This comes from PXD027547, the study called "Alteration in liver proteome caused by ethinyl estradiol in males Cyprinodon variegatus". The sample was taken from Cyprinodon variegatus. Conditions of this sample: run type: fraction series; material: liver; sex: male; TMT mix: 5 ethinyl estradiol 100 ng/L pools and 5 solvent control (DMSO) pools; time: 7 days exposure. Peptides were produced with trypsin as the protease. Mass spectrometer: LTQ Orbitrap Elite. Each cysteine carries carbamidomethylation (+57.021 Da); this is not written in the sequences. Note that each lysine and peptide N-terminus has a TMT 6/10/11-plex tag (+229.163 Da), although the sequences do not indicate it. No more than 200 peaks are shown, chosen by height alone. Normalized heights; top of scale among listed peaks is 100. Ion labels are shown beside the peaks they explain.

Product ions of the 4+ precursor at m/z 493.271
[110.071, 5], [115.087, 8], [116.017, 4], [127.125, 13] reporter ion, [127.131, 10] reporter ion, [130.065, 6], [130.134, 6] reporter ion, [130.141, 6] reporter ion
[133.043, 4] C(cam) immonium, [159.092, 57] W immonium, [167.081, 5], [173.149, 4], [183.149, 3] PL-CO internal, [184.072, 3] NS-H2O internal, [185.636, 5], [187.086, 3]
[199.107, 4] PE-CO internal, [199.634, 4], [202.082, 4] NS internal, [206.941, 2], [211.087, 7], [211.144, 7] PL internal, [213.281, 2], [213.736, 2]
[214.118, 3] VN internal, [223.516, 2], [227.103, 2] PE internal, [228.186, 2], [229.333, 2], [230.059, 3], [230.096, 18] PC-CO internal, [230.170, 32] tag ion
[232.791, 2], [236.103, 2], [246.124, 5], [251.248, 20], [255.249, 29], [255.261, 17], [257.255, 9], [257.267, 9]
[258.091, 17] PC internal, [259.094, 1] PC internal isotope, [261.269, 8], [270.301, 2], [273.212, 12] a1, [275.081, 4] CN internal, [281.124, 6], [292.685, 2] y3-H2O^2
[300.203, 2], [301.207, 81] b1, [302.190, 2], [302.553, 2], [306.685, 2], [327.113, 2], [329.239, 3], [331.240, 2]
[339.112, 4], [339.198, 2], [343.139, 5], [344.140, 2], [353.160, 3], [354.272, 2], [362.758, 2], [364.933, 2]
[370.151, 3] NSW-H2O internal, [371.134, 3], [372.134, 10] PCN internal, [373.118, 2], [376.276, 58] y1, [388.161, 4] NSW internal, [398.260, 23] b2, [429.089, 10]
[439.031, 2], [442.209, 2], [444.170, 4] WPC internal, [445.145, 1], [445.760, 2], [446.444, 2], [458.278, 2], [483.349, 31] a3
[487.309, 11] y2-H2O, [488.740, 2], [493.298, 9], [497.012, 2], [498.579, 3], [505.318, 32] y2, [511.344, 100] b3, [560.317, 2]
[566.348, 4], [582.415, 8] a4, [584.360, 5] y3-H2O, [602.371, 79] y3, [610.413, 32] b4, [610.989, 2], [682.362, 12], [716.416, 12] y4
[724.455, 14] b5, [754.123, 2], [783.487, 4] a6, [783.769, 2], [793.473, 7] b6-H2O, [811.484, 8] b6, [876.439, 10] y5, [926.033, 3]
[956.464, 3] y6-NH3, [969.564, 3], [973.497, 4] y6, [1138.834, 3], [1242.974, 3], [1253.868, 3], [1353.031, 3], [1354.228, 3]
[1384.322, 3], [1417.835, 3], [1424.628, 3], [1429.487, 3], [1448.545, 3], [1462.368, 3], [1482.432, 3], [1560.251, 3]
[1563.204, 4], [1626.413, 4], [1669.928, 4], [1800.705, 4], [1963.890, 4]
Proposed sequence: APLVNSWPCNPEK (prob. 99%)
Elemental formula: C83[13C]8H142N20[15N]2O24S
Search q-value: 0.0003
Protein match: phosphoenolpyruvate carboxykinase (GTP) (A0A3Q2FEZ2)
Position in protein: 213-225
Species: Cyprinodon variegatus
Neutral mass: 1969.055 Da
Residues the ladder does not order: none